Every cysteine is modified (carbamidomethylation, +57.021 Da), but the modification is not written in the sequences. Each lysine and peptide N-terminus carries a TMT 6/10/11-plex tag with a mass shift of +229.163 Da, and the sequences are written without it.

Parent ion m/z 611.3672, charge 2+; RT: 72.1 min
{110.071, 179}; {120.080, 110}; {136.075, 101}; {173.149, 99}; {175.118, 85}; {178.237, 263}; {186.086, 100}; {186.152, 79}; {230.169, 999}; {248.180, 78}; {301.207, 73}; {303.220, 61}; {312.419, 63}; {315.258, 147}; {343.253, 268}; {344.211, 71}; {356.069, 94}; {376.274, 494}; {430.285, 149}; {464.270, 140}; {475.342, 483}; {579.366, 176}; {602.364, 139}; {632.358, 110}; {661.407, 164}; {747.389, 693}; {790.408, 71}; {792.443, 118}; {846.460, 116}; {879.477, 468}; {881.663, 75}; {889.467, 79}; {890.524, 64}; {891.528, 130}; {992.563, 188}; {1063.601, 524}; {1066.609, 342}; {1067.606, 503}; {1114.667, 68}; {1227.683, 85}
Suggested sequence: ISMADVK [very high]
Monoisotopic mass: 1220.7204 Da; Explained intensity: 53%; Measured neutral mass: 1220.720 Da
Matched peaks:
mz,ion
376.274,y1
475.342,y2
661.407,y4
792.443,y5
879.477,y6
343.253,b1
430.285,b2
632.358,b4
747.389,b5
846.460,b6
315.258,a1
602.364,p-H2O 2+
230.169,cleaved tag

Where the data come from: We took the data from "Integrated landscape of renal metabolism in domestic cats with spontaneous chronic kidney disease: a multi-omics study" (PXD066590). The material is from Felis catus. Conditions of this sample: material: kidney cortex. For digestion, trypsin was used. Acquisition instrument: Orbitrap Fusion Lumos.